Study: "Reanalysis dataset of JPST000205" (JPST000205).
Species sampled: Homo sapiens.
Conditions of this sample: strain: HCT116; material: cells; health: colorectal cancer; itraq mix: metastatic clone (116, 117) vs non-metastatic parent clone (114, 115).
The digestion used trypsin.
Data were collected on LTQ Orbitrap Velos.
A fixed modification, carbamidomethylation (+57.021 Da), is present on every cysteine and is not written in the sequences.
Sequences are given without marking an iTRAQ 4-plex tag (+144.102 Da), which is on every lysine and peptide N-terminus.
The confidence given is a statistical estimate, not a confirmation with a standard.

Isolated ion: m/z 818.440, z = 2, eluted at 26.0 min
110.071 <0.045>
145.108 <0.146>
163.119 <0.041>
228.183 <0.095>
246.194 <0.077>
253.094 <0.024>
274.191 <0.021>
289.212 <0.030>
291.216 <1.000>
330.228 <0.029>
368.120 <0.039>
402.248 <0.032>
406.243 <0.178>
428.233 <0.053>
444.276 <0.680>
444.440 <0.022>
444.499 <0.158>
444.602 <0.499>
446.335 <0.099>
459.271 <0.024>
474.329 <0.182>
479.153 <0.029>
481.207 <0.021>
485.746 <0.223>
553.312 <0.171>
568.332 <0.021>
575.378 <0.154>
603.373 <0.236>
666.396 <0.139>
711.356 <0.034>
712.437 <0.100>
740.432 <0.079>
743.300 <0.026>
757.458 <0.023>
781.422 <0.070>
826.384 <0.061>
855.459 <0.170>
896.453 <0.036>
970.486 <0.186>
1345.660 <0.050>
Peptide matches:
1. GKEHDDIFDK, 99%
Monoisotopic mass: 1634.8630 Da
Cleavages seen: 8 of 9
Source protein: Dynamin-like GTPase OPA1, mitochondrial (OPA1, O60313)
Protein positions: 690-699
Organism: Homo sapiens
Observed mass: 1634.865 Da
Residues the ladder does not order: G1-K2
Annotated peaks:
110.071 <0.045> immonium H
145.108 <0.146> whole tag
163.119 <0.041> unassigned
228.183 <0.095> unassigned
246.194 <0.077> unassigned
253.094 <0.024> internal-HD
274.191 <0.021> y1-NH3
289.212 <0.030> unassigned
291.216 <1.000> y1
330.228 <0.029> unassigned
368.120 <0.039> internal-HDD
402.248 <0.032> internal-KE
406.243 <0.178> y2
428.233 <0.053> b5 2+
444.276 <0.680> unassigned
444.440 <0.022> unassigned
444.499 <0.158> unassigned
444.602 <0.499> unassigned
446.335 <0.099> a2
459.271 <0.024> unassigned
474.329 <0.182> b2
479.153 <0.029> unassigned
481.207 <0.021> internal-HDDI
485.746 <0.223> b6 2+
553.312 <0.171> y3
568.332 <0.021> unassigned
575.378 <0.154> a3
603.373 <0.236> b3
666.396 <0.139> y4
711.356 <0.034> unassigned
712.437 <0.100> a4
740.432 <0.079> b4
743.300 <0.026> unassigned
757.458 <0.023> unassigned
781.422 <0.070> y5
826.384 <0.061> unassigned
855.459 <0.170> b5
896.453 <0.036> y6
970.486 <0.186> b6
1345.660 <0.050> b9